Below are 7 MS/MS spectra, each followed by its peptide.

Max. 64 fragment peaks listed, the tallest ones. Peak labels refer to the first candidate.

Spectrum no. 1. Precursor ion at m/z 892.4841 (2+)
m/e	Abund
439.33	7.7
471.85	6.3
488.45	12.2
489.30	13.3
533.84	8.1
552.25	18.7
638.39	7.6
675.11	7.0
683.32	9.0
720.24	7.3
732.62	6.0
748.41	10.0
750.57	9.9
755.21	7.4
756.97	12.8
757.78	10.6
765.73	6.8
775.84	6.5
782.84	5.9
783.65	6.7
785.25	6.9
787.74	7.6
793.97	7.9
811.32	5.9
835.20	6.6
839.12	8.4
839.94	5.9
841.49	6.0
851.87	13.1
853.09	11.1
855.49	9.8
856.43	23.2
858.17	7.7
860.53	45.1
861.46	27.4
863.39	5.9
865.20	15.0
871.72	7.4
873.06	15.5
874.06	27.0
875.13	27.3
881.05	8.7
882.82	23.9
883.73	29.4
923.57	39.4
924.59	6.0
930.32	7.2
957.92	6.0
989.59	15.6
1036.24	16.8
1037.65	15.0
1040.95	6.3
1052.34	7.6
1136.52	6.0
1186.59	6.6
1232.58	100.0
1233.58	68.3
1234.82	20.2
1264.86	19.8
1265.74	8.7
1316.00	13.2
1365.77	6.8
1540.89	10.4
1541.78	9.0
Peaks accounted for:
ion	m/z
b4	439.33
b5	552.25
a7	720.24
b7	748.41
precursor-H2O²⁺	883.73
y9	923.57
y9 iso1	924.59
y12	1232.58
y12 iso1	1233.58
b15	1540.89
b15 iso1	1541.78
Candidates, best first:
* SFGM(+15.99)IPVLPAFAGHVPK | fairly confident
Explained intensity: 33%; Species: Mus musculus

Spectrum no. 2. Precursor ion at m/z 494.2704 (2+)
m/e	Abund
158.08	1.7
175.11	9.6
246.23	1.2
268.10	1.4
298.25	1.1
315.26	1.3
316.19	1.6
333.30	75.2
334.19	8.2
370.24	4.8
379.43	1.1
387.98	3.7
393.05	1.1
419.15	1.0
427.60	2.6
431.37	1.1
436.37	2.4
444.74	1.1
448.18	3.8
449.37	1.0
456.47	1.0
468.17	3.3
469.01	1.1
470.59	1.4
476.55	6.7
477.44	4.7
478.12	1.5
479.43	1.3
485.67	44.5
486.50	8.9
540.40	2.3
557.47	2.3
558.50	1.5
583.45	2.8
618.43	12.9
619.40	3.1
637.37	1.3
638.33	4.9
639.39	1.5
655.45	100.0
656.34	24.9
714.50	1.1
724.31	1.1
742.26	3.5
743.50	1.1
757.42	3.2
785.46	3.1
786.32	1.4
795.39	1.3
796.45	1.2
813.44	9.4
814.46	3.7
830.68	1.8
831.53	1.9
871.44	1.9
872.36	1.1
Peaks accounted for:
ion	m/z
y1	175.11
y3	333.30
b3	370.24
y7²⁺	387.98
y4	448.18
y4 iso1	449.37
precursor-H2O²⁺	485.67
b5	540.40
y6	618.43
y6 iso1	619.40
b6-NH3	638.33
b6-NH3 iso1	639.39
b6	655.45
b6 iso1	656.34
b7	742.26
y7-NH3	757.42
a8	785.46
b8	813.44
b8 iso1	814.46
Candidates, best first:
* VNRGLDSAR | confident
Explained intensity: 80%; Species: Mus musculus

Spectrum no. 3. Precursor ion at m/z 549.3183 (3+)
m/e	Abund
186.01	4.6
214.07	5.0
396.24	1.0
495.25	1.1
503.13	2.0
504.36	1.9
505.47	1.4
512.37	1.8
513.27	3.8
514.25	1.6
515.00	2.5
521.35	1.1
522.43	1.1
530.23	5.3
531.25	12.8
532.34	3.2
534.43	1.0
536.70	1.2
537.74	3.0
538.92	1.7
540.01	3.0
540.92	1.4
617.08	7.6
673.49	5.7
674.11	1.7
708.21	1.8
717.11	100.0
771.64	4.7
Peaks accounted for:
ion	m/z
a2	186.01
b2	214.07
y10²⁺	531.25
y12²⁺	617.08
y13²⁺	673.49
y14²⁺	717.11
Candidates, best first:
* NVSLGNVLAVAYAAKR | fairly confident
Explained intensity: 74%

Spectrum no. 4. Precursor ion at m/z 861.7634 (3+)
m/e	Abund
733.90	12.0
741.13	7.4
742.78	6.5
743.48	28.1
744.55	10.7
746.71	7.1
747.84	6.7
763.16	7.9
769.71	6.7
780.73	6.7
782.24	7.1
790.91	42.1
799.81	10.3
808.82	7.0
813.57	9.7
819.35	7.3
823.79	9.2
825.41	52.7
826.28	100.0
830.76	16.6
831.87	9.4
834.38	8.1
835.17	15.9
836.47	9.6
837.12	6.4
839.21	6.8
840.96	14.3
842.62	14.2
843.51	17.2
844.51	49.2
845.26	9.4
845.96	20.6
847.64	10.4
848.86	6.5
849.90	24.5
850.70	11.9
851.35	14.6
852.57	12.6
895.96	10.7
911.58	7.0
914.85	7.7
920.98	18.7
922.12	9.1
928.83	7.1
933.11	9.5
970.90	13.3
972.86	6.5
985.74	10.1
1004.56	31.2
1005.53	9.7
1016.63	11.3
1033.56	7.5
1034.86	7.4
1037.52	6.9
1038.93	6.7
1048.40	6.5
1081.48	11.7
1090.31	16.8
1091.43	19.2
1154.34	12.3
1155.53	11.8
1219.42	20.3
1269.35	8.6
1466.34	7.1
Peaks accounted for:
ion	m/z
b12²⁺	733.90
y6	743.48
y6 iso1	744.55
y20³⁺	823.79
y7	844.51
b7	847.64
b15²⁺	920.98
y8	1004.56
y8 iso1	1005.53
b20²⁺	1219.42
Candidates, best first:
* DVKFPLM(+15.99)LDVYELC(+57.02)TPELQEK | fairly confident
Explained intensity: 22%; Species: Mus musculus

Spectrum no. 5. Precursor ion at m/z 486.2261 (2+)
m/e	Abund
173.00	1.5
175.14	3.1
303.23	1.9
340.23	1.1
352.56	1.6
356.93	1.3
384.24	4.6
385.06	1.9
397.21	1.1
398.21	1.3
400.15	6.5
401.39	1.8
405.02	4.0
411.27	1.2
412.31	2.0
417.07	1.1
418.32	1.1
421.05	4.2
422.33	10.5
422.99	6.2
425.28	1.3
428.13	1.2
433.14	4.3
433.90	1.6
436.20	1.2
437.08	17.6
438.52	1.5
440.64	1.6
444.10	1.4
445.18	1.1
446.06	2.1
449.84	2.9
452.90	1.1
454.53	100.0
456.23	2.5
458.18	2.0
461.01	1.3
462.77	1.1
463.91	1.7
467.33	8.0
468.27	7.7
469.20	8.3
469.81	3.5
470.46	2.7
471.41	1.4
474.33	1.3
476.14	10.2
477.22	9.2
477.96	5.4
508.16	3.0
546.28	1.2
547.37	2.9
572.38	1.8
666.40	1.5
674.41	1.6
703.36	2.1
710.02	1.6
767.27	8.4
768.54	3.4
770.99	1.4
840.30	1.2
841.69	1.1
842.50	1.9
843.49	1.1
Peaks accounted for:
ion	m/z
y1	175.14
y6²⁺	384.24
y3	400.15
y4	547.37
y6	767.27
Candidates, best first:
* GM(+15.99)GYM(+15.99)PKR | fairly confident
Explained intensity: 9%

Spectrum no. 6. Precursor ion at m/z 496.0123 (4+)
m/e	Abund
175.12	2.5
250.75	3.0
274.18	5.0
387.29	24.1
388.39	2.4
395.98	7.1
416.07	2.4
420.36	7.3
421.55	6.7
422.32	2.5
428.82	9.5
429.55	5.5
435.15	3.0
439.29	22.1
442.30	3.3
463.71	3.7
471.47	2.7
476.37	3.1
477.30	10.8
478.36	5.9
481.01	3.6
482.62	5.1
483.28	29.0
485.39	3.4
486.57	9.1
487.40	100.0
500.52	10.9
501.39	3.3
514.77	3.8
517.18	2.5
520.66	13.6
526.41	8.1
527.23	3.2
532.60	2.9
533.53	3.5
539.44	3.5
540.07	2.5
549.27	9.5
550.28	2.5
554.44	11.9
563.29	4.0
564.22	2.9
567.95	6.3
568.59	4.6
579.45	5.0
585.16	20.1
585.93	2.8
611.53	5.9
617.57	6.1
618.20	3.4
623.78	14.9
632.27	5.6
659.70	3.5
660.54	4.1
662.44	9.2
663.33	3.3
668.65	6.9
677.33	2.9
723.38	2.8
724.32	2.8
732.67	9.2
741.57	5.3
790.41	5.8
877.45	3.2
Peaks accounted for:
ion	m/z
y1	175.12
y2	274.18
y3	387.29
y3 iso1	388.39
y7²⁺	428.82
y8-H2O²⁺	477.30
y4-NH3	483.28
y8²⁺	486.57
y4	500.52
y4 iso1	501.39
b9-H2O²⁺	554.44
y9²⁺	567.95
y14³⁺	585.16
Candidates, best first:
* IDHHTDKYDNNKLIVR | confident
Explained intensity: 29%; Species: Mus musculus

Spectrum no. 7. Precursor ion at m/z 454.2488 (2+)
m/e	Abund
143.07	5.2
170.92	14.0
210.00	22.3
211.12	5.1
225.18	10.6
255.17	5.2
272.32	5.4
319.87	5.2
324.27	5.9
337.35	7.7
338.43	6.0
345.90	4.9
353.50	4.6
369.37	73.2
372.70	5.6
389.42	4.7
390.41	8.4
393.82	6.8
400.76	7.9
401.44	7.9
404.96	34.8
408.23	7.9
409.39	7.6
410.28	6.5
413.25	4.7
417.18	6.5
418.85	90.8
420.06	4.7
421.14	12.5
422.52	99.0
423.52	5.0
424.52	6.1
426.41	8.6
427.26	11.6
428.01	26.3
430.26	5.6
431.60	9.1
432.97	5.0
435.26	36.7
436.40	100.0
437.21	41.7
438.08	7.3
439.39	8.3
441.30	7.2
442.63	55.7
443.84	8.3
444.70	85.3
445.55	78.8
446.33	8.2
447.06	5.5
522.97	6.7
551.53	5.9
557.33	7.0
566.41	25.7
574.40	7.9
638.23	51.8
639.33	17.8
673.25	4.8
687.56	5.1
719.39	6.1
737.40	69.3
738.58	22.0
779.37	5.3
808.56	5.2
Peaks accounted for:
ion	m/z
a2	143.07
b2	170.92
y6²⁺	369.37
y7²⁺	404.96
y5	638.23
y5 iso1	639.33
y6-H2O	719.39
y6	737.40
y6 iso1	738.58
Candidates, best first:
* VAVSEM(+15.99)KK | fairly confident
Explained intensity: 23%; Species: Mus musculus

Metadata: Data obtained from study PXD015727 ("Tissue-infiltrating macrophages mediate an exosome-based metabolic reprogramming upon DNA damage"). The sample under study is from Mus musculus. Cleavage enzyme: trypsin. Measured on LTQ Orbitrap. Fragment tolerance: 0.5 m/z.